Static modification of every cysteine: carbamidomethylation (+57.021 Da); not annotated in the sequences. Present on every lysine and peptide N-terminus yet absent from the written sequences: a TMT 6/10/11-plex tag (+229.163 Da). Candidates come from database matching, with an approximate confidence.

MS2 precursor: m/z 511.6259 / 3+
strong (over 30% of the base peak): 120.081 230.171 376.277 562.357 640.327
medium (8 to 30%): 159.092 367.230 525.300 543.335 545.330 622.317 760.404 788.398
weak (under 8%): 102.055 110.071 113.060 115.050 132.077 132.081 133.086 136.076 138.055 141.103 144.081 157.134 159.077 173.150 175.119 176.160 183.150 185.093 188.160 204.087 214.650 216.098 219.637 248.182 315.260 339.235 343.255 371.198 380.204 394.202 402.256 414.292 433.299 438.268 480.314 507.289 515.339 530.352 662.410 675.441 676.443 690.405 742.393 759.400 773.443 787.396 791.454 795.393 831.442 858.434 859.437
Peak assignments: 376.28 y1, 562.36 y2, 675.44 y3, 367.23 b1, 438.27 b2, 219.64 b2(2+), 525.30 b3, 640.33 b4, 787.40 b5, 394.20 b5(2+), 858.43 b6, 545.33 y2-NH3, 507.29 b3-H2O, 622.32 b4-H2O, 339.24 a1, 759.40 a5, 159.08 int. AS, 110.07 H immonium, 120.08 F immonium, 159.09 W immonium, 230.17 intact tag
Top candidate: HASDFALWK
Certainty: 99%
Lower-ranked matches: none found
Formula: C67[13C]8H111N15[15N]2O17
Monoisotopic mass: 1531.8553 Da
Error: +0.4 ppm
Explained intensity: 69%
Organism: Homo sapiens
Precursor neutral mass: 1531.856 Da
Stretches of unproven order: none

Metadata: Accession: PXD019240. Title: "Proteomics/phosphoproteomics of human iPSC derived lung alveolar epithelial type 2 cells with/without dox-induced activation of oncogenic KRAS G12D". Organism(s): Homo sapiens. Sample details: strain: iPSC line with NKX2-1 GFP and SFTPC tdTomato reporters; material: iPSC-derived alveolar epithelial type 2 cells; genotype: doxycycline-inducible KRAS G12D in AAVS1; extract: whole proteome; tmt mix: doxycycline vs vehicle. Digestion of the proteins employed trypsin. The mass spectrometer used for acquisition was Q Exactive HF-X. These are deconvoluted peaks, so an ion of higher charge, the precursor included, can appear at its 1+ m/z.